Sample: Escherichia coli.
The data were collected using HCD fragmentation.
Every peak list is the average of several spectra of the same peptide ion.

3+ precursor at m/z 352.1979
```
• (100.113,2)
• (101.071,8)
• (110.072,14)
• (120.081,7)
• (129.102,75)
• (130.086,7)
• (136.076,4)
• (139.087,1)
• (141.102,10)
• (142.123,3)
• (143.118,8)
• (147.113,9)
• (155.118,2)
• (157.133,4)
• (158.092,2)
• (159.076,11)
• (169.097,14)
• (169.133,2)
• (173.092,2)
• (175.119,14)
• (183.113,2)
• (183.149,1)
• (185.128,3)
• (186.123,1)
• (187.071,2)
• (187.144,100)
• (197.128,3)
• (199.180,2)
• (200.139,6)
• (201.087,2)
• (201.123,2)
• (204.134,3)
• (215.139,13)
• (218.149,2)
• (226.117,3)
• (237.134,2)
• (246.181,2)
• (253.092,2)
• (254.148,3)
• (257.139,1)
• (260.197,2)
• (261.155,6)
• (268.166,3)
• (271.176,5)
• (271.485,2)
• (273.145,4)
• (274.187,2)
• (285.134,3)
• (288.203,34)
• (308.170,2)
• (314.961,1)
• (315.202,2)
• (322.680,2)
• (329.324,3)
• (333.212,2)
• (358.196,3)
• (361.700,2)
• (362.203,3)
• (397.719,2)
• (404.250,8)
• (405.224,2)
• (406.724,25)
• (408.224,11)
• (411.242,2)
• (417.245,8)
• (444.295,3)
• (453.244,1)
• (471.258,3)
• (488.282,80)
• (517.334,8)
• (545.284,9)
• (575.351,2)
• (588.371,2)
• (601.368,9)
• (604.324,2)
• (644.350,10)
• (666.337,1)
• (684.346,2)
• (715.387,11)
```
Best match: [+43.0058]-AKPAVHFGGK (85%); or AK[+43.0058]PAVHFGGK (15%)
The peaks do not settle the modification site.
PTMs: carbamylation on the N-terminus; Matched intensity: 33%; Backbone bonds with an ion: 8 of 9
Fragment matches, assuming the first: 110.072 is imm(H), 120.081 is imm(F), 129.102 is y1-H2O, 130.086 is y1-NH3, 147.113 is y1, 186.123 is y2-H2O, 204.134 is y2, 226.117 is b2-NH3, 261.155 is y3, 268.166 is int(PAV), 271.485 is y8^3+, 273.145 is y5^2+, 308.170 is int(AVH), 322.680 is y6^2+, 358.196 is y7^2+, 397.719 is b7^2+, 405.224 is int(PAVH), 406.724 is y8^2+, 408.224 is y4, 545.284 is y5, 644.350 is y6, 715.387 is y7